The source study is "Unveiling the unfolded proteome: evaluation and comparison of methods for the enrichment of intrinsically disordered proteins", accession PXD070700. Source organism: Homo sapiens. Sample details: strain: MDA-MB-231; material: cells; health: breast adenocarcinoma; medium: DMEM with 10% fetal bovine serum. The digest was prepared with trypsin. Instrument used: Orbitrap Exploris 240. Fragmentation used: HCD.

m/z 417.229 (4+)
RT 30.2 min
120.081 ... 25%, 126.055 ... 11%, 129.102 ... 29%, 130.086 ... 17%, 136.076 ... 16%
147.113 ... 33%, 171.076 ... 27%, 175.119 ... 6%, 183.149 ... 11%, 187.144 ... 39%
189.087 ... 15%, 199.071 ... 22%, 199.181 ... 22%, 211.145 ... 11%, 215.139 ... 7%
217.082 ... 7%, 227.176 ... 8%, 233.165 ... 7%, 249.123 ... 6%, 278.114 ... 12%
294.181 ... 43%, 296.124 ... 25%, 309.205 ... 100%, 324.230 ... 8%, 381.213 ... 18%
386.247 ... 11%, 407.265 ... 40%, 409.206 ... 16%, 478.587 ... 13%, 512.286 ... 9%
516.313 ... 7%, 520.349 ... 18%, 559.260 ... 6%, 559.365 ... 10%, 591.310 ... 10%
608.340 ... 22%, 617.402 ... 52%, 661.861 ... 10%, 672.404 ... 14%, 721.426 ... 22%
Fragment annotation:
- y1, 147.113
- y7++, 386.247
- y9++, 512.286
- y12++, 661.861
- b2, 215.139
- y1-H2O, 129.102
- y1-NH3, 130.086
- a2, 187.144
Interpretation: TLEGELHDLRGQVAK 0.90
Calculated monoisotopic mass: 1664.8846 Da
Intensity explained: 20%
Bond coverage: 5 of 14
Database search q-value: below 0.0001
Species: Homo sapiens